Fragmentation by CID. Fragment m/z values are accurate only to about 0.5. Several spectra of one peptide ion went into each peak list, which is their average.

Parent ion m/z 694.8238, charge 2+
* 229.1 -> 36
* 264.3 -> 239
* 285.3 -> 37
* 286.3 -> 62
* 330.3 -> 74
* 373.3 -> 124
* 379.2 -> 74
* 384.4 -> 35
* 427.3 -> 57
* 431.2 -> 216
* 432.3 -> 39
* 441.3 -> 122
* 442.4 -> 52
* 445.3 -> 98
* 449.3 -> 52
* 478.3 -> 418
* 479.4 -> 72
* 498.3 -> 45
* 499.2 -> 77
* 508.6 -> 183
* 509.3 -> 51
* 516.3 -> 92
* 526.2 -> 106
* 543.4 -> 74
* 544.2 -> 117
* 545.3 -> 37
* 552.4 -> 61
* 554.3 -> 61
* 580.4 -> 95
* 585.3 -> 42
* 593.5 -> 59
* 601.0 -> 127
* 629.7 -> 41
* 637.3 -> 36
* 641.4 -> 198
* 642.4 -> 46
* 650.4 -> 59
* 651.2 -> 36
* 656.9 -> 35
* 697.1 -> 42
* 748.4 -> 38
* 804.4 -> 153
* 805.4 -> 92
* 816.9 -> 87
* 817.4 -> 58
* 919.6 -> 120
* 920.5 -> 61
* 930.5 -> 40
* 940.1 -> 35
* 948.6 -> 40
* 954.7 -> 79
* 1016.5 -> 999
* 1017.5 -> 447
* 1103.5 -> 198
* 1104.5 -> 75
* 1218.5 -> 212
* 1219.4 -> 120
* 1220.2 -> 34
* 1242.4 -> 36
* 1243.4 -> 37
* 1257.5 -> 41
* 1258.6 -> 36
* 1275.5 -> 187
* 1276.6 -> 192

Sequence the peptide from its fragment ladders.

Precursor m/z 694.8238, charge 2+, neutral mass 1387.633 Da.

y ions, from the C-terminus, starting at water plus a proton (19.018):
y 441.3: +422.3 = an open gap
y 554.3: +113.0 = L/I
y 641.4: +87.1 = S
y 804.4: +163.0 = Y
y 919.6: +115.2 = D
y 1016.5: +96.9 = P
y 1103.5: +87.0 = S
y 1218.5: +115.0 = D
y 1275.5: +57.0 = G
Subtracting the last y ion from MH+: 113.1 = L/I

b series read N-terminus first; origin at a proton (1.007):
b 286.3: +285.3 = a mass that would fit E + R, or V + W
b 373.3: +87.0 = S
b 585.3: +212.0 = a mass that would fit D + P, or L/I + V
b 748.4: +163.1 = Y
b 948.6: +200.2 = a mass that would fit A + E, or C + P, or L/I + S, or T + V
b 1242.4: +293.8 = a mass that would fit F + F, or F + M(+15.99), or M + Y, or M(+15.99) + M(+15.99)
From the final b ion to the whole peptide (MH+ minus water): 128.2 = K/Q

Result: LGDSPDYSL(293.8 Da)(K/Q), incomplete where a mass is shown. Mass does not tell L from I, so L stands for either.

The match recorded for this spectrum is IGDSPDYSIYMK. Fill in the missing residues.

293.8 = YM (calculated 294.104)
The peptide's calculated mass is 1387.633 Da.

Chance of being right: 0.99
Identified fragments:
441.3  y3
554.3  y4
641.4  y5
804.4  y6
919.6  y7
1016.5  y8
1103.5  y9
552.4  y9²⁺
1218.5  y10
1275.5  y11
286.3  b3
373.3  b4
585.3  b6
748.4  b7
948.6  b9
1242.4  b11
601.0  y10-H2O²⁺
1257.5  y11-H2O
817.4  b8-H2O
930.5  b9-H2O
642.4  y5 iso1
805.4  y6 iso1
1017.5  y8 iso1
1104.5  y9 iso1
1219.4  y10 iso1